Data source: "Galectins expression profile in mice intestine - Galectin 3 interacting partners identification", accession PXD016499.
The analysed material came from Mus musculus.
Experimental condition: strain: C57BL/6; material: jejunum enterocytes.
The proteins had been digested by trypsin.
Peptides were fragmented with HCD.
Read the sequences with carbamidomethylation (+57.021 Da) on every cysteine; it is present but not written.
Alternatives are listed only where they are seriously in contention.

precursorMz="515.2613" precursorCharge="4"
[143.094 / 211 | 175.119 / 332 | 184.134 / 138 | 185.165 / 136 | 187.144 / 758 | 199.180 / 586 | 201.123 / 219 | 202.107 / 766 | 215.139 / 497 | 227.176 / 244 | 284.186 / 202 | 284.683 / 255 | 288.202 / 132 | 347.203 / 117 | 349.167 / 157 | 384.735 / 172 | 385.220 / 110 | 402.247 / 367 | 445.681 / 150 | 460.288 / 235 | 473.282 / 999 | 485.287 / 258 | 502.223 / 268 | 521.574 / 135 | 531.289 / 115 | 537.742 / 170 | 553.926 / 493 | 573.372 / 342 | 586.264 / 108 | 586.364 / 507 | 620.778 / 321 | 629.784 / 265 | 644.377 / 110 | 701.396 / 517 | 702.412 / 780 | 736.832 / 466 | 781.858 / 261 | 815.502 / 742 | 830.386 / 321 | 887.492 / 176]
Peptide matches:
* ILATPPQEDAPSVDIANIR plus a potassium ion in place of a proton (+37.956 Da), site not determined (90%)
Source protein: Transketolase (Tkt, P40142) | Species: Mus musculus | Observed mass: 2057.016 Da
Peak assignments: 473.282 y4, 199.180 a2, 701.396 y6, 586.364 y5, 402.247 y3, 175.119 y1, 830.386 y15(2+), 781.858 y14(2+), 227.176 b2, 887.492 y8, 288.202 y2, 385.220 y3-NH3